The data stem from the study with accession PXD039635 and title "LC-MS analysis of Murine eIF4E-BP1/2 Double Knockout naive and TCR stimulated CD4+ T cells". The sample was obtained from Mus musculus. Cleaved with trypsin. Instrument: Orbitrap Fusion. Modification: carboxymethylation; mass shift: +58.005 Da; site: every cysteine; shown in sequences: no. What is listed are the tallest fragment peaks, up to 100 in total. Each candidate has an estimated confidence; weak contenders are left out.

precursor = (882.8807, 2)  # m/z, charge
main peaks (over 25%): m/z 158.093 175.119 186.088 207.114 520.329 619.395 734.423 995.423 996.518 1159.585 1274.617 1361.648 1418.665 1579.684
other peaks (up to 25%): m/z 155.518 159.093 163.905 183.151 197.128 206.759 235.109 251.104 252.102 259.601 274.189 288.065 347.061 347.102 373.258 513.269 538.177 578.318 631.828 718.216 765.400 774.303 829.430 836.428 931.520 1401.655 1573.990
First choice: NACGSDYDFDVFVVR
Posterior probability: 99%
Modified residues: only the fixed ones
Formula: C77H109N19O27S
Monoisotopic mass: 1763.7461 Da
Precursor mass error: +0.4 ppm
Intensity explained: 66%
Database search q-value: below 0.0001
Protein's organism: Mus musculus
Stretches of unproven order: N1-A2, D8-F9
Fragment matches: 158.09 is a2; 175.12 is y1; 186.09 is b2; 274.19 is y2; 347.10 is b3; 373.26 is y3; 520.33 is y4; 619.40 is y5; 734.42 is y6; 996.52 is y8; 1159.59 is y9; 1274.62 is y10; 1361.65 is y11; 1401.66 is y12-NH3; 1418.67 is y12; 1579.68 is y13